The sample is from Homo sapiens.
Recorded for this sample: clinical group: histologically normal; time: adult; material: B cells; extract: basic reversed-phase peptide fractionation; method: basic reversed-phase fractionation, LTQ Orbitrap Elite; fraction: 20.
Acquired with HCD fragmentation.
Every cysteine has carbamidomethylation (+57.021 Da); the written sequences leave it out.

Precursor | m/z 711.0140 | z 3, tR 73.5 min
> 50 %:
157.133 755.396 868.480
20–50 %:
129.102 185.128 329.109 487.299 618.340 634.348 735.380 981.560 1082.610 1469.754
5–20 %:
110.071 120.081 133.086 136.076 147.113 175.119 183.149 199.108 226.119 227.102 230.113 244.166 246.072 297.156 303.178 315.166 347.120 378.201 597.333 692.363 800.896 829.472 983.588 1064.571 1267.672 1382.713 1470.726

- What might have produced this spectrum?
  - AINDTM(ox)SDGQTLLHMAIQR - very strong

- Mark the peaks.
  110.071 -> immonium H, 157.133 -> a2+, 175.119 -> y1+, 185.128 -> b2+, 230.113 -> QT internal, 303.178 -> y2+, 378.201 -> y6++, 487.299 -> y4+, 597.333 -> y10-NH3++, 618.340 -> y5+, 634.348 -> y11++, 735.380 -> y13++, 755.396 -> y6+, 868.480 -> y7+, 981.560 -> y8+, 1082.610 -> y9+, 1267.672 -> y11+, 1382.713 -> y12+, 1469.754 -> y13+